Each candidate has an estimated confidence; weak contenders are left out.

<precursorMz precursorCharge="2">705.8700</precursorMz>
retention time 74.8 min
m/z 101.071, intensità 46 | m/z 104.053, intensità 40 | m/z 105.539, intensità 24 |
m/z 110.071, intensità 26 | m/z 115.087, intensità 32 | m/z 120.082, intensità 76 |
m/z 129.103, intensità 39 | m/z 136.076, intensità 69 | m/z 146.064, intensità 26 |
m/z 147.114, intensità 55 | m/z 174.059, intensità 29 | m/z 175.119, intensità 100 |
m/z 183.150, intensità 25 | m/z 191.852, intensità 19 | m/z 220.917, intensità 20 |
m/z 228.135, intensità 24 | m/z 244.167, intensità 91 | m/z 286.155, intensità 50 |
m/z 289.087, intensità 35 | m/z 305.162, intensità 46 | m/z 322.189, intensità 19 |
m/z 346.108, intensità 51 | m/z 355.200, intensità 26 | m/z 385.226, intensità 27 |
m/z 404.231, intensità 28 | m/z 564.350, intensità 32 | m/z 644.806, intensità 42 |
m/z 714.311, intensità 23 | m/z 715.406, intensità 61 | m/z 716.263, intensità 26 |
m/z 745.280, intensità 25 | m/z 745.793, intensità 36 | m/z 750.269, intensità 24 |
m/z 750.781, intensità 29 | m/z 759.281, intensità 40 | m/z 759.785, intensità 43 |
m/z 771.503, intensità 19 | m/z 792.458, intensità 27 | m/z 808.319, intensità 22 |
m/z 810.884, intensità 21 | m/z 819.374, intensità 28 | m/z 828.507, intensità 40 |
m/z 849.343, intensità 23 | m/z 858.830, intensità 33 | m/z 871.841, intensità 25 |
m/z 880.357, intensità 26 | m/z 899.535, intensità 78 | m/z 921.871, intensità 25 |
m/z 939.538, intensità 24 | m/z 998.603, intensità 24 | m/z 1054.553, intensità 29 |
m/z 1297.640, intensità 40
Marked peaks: 175.119 (y1), 564.350 (y4), 792.458 (y6), 939.538 (y7), 1054.553 (y8), 1297.640 (y11), 228.135 (b3), 120.082 (imm F), 136.076 (imm Y)
Proposed sequence: LGGEDFDIYLLR
P(correct): 0.99
Competing matches: none
Molecular formula: C65H99N15O20 | Theoretical neutral mass: 1409.7191 Da | Precursor mass error: +4.5 ppm | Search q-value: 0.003 | Protein: Import motor subunit, mitochondrial (SSC1, P0CS90) | Protein positions: 250-261 | Species: Saccharomyces cerevisiae | Peptide ends: one end was not made by the enzyme

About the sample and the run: Species sampled: Saccharomyces cerevisiae. Sample details: material: mitochondria; genotype: wild type; method: Orbitrap Exploris 480, DDA positive mode. Protein digestion was performed with trypsin. Dissociation method: HCD.